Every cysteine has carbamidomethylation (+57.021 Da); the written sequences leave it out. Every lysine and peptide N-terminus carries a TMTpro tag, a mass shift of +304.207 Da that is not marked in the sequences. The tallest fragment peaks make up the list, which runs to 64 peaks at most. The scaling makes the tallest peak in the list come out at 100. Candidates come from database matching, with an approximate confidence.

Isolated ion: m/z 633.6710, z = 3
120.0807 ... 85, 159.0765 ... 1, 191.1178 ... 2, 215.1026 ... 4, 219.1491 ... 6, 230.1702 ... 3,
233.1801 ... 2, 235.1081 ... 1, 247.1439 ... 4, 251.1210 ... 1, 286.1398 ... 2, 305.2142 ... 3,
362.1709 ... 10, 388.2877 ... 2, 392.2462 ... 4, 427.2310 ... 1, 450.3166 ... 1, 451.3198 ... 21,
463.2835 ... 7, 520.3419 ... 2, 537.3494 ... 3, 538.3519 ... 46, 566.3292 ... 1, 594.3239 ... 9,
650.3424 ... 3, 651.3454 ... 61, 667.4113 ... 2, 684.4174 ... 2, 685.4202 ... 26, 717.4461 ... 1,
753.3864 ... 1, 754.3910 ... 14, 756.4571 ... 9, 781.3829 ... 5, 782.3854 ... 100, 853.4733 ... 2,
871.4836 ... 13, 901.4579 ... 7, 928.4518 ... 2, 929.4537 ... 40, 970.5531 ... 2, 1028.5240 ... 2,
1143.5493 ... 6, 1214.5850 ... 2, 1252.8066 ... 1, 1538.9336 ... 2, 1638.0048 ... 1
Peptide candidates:
* SAMGMFVDAFSK [0.99]
Mods: only the fixed ones
Formula: C73[13C]14H137N15[15N]4O23S2
Calculated monoisotopic mass: 1897.9927 Da
Error: -0.8 ppm
From protein: Exocyst complex component 8 (Exoc8, O54924)
Organism: Rattus norvegicus
Interpreted peaks: 782.3854 is b_5, 120.0807 is imm. F, 651.3454 is b_4, 538.3519 is y_2, 929.4537 is b_6, 685.4202 is y_3, 451.3198 is y_1, 754.3910 is y_11++, 871.4836 is y_5, 362.1709 is internal FVD, 756.4571 is y_4, 594.3239 is b_3, 463.2835 is b_2, 901.4579 is a_6, 1143.5493 is b_8, 219.1491 is internal FV-CO, 215.1026 is internal VD, 392.2462 is b_1, 247.1439 is internal FV, 305.2142 is intact tag, 1028.5240 is b_7, 1214.5850 is b_9, 853.4733 is y_5-H2O, 970.5531 is y_6, 286.1398 is internal VDA, 520.3419 is y_2-H2O, 667.4113 is y_3-H2O, 235.1081 is internal FS, 566.3292 is a_3

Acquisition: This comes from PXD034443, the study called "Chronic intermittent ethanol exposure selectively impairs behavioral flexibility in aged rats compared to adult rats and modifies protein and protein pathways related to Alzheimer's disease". Species sampled: Rattus norvegicus. Conditions of this sample: material: hippocampus; time: aged (70 weeks old at start); tmt mix: ethanol gavage and water gavage rats; fraction: 5. enzyme=trypsin. The instrument used was Q Exactive HF.